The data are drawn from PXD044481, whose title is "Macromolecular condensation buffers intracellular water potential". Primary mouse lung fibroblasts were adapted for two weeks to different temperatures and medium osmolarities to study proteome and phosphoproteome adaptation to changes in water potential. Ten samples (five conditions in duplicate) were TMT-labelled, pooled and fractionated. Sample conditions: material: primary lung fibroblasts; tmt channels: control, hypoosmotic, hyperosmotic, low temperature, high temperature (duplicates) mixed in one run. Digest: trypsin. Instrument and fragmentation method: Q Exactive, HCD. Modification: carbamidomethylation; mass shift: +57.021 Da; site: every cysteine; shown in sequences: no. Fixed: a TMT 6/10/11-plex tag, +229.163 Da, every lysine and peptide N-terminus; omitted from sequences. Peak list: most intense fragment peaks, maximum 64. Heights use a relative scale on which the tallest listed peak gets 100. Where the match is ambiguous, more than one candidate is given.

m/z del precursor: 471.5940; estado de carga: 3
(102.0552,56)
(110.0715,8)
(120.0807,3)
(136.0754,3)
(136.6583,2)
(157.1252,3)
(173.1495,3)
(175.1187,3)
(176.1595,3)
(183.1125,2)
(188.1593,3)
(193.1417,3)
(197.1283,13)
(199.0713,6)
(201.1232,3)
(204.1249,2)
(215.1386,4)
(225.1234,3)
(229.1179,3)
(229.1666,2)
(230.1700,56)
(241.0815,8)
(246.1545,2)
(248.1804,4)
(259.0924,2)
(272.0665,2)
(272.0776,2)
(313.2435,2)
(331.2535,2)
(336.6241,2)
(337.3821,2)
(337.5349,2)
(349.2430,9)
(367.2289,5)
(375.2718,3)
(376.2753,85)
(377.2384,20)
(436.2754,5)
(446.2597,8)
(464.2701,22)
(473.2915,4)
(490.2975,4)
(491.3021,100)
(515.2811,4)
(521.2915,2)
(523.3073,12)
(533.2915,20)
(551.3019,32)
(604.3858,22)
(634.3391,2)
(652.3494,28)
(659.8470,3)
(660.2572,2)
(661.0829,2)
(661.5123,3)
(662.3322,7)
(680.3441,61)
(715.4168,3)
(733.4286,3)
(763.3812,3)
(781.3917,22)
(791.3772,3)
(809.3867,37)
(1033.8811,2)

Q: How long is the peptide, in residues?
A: Its length is 8 residues.

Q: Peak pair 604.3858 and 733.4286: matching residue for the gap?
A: The peaks are 129.0428 apart, matching glutamate (E) with residue mass 129.0426.

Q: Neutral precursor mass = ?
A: 1411.760 Da, i.e. (m/z − 1.00728) × 3.

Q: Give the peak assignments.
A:
* 102.0552 = imm E
* 120.0807 = imm F
* 201.1232 = int LD-CO
* 229.1179 = int LD
* 230.1700 = cleaved tag
* 241.0815 = int EE-H2O
* 246.1545 = y2++
* 259.0924 = int EE
* 349.2430 = a1
* 376.2753 = y1
* 377.2384 = b1
* 436.2754 = a2
* 446.2597 = b2-H2O
* 464.2701 = b2
* 473.2915 = y2-H2O
* 491.3021 = y2
* 523.3073 = a3
* 533.2915 = b3-H2O
* 551.3019 = b3
* 604.3858 = y3
* 652.3494 = a4
* 662.3322 = b4-H2O
* 680.3441 = b4
* 715.4168 = y4-H2O
* 733.4286 = y4
* 781.3917 = a5
* 791.3772 = b5-H2O
* 809.3867 = b5

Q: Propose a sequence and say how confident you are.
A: FSSEELDK
ID confidence: near certain

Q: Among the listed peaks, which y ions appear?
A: y1, y2, y3 and y4.

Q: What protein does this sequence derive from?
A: Alpha-2-macroglobulin receptor-associated protein (Lrpap1, P55302), residues 167 to 174.